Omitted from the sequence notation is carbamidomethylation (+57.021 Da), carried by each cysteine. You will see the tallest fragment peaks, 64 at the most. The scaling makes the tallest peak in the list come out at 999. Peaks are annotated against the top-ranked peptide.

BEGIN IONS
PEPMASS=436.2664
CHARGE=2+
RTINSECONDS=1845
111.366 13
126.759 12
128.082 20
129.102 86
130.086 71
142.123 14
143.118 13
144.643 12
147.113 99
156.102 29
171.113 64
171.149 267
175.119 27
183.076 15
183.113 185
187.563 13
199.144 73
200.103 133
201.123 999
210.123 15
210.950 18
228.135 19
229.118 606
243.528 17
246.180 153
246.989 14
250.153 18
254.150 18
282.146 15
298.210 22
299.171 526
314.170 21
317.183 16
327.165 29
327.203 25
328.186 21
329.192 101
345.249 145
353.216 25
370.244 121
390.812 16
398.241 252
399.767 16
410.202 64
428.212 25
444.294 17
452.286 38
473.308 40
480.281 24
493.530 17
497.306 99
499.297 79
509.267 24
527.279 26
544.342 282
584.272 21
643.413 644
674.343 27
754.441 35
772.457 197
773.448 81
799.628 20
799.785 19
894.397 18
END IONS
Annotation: 147.113 is y1+ +K; 246.180 is y2+ +V; 345.249 is y3+ +V; 473.308 is y4+ +Q; 544.342 is y5+ +A; 643.413 is y6+ +V; 772.457 is y7+ +E; 229.118 is b2+ +VE; 328.186 is b3+ +V; 527.279 is b5+ +AQ; 129.102 is y1-H2O+; 130.086 is y1-NH3+; 754.441 is y7-H2O+; 509.267 is b5-H2O+; 201.123 is a2+; 143.118 is int VA-CO; 171.113 is int VA; 171.149 is int VV-CO; 199.144 is int VV; 200.103 is int AQ; 228.135 is int QV; 299.171 is int VAQ; 327.203 is int QVV; 398.241 is int VAQV; 428.212 is int EVAQ
Peptide candidates:
1) VEVAQVVK (0.99)
Monoisotopic mass: 870.5175 Da | Precursor error: +0.9 ppm | Intensity explained: 78% | Protein: Uncharacterized protein C8orf74 (C8orf74, Q6P047) | Protein's organism: Homo sapiens | Measured neutral mass: 870.518 Da

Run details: The sample comes from Homo sapiens. The fragments were produced by HCD.